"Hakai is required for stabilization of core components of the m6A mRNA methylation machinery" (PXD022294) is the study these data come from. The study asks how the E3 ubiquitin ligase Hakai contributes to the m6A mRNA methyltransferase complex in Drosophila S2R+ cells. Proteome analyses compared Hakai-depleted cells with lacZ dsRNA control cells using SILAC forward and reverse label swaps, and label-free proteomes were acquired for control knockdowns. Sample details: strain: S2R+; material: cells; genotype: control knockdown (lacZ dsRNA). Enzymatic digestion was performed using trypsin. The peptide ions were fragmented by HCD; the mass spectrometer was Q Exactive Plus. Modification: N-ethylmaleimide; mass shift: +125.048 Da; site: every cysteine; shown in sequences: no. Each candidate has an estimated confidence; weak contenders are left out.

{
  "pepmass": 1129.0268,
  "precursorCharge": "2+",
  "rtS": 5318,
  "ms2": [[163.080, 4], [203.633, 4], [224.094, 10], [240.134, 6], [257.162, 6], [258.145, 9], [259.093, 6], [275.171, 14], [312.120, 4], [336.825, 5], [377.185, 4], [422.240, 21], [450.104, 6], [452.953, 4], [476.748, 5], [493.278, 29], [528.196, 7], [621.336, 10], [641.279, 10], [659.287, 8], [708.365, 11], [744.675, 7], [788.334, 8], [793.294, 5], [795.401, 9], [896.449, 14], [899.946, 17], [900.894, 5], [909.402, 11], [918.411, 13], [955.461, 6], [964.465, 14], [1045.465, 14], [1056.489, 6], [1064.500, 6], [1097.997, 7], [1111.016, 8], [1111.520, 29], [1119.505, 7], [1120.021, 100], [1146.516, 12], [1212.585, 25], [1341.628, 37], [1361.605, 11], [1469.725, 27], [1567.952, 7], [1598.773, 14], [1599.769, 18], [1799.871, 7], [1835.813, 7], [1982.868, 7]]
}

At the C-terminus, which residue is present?
Lysine, symbol K.

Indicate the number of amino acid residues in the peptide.
20 residues in total.

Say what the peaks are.
275.171: y2, 422.240: y3, 493.278: y4, 621.336: y5, 708.365: y6, 795.401: y7, 896.449: y8, 1212.585: y11, 1341.628: y12, 1469.725: y13, 1598.773: y14, 899.946: y16++, 964.465: y17++, 1064.500: y19++, 659.287: b6, 788.334: b7, 1045.465: b9, 1146.516: b10, 1361.605: b12, 1835.813: b17, 918.411: b17++, 1982.868: b18, 257.162: y2-H2O, 258.145: y2-NH3, 955.461: y17-H2O++, 312.120: b3-H2O, 528.196: b5-H2O, 641.279: b6-H2O, 909.402: b17-H2O++, 1120.021: prec-H2O++, 259.093: int EE, 1599.769: y14 M+1

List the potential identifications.
1. EAEESLEKETSQTSSQAFQK: near certain, 99%

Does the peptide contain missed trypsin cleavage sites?
The count is 1, after K8.